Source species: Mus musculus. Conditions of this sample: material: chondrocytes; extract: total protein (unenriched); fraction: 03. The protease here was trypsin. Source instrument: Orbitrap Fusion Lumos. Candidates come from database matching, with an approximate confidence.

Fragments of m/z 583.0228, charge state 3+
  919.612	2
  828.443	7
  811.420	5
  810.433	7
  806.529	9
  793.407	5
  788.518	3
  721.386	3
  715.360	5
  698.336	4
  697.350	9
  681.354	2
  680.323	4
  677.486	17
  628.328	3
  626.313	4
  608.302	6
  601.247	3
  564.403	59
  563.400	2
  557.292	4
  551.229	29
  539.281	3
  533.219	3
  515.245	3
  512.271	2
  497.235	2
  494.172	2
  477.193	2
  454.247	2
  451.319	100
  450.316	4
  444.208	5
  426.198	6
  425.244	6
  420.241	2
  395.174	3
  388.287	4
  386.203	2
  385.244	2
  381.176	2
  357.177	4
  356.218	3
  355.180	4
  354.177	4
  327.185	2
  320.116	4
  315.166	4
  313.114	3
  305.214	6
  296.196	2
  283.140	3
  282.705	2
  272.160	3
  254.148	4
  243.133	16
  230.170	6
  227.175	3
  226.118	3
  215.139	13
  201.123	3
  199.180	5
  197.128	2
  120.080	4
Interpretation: IENSLASLLELLK(+304.21) (confidence 99%)
Calculated monoisotopic mass: 1746.0463 Da
Intensity explained: 70%
Bond coverage: 11 of 12
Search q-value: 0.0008
Protein: N-alpha-acetyltransferase 25, NatB auxiliary subunit (Naa25, Q8BWZ3)
Position in protein: 801-813
Organism: Mus musculus
Precursor neutral mass: 1746.047 Da
Residues whose order the peaks leave open: I1-E2
What each peak is:
199.180 → LL-CO internal
201.123 → SL internal
215.139 → a2
227.175 → LL internal
243.133 → b2
254.148 → SLA-H2O internal
272.160 → SLA internal
282.705 → y2²⁺
305.214 → whole tag
315.166 → NSL internal
356.218 → LLE internal
357.177 → b3
385.244 → LASL internal
386.203 → NSLA internal
426.198 → b4-H2O
444.208 → b4
451.319 → y1
539.281 → b5-H2O
557.292 → b5
564.403 → y2
628.328 → b6
677.486 → y3
697.350 → b7-H2O
698.336 → b7-NH3
715.360 → b7
788.518 → y4-H2O
806.529 → y4
810.433 → b8-H2O
811.420 → b8-NH3
828.443 → b8
919.612 → y5